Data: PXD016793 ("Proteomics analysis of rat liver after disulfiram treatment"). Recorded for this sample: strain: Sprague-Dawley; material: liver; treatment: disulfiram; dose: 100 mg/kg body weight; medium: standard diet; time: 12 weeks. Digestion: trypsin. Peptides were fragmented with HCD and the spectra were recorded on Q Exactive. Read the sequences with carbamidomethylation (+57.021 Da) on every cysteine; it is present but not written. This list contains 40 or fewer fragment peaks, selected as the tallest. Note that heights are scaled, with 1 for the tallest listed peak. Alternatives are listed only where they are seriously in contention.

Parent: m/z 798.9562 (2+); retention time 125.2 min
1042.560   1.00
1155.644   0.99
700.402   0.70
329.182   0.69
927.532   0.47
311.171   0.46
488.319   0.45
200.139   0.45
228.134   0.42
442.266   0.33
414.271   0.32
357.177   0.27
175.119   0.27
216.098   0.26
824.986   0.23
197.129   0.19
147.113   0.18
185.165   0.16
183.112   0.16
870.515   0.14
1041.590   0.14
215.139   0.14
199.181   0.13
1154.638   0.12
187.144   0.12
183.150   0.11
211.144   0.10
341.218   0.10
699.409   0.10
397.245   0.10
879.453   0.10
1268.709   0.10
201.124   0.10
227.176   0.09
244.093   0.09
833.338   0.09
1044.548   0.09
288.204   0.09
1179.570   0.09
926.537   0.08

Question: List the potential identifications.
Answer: LTNILDGGLPN[Deamidated]TVLR (very strong, 99%)

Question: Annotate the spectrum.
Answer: 175.12: y1, 183.11: internal TV-H2O, 183.15: internal LP-CO, 187.14: a2, 197.13: b2-H2O, 199.18: internal IL-CO, 200.14: internal NI-CO, 201.12: internal TV, 211.14: internal LP, 215.14: b2, 216.10: internal TN, 227.18: internal IL, 228.13: internal NI, 288.20: y2, 311.17: b3-H2O, 329.18: b3, 341.22: internal NIL, 414.27: a4, 442.27: b4, 488.32: y4, 700.40: y6, 870.52: y8, 927.53: y9, 1042.56: y10, 1155.64: y11, 1268.71: y12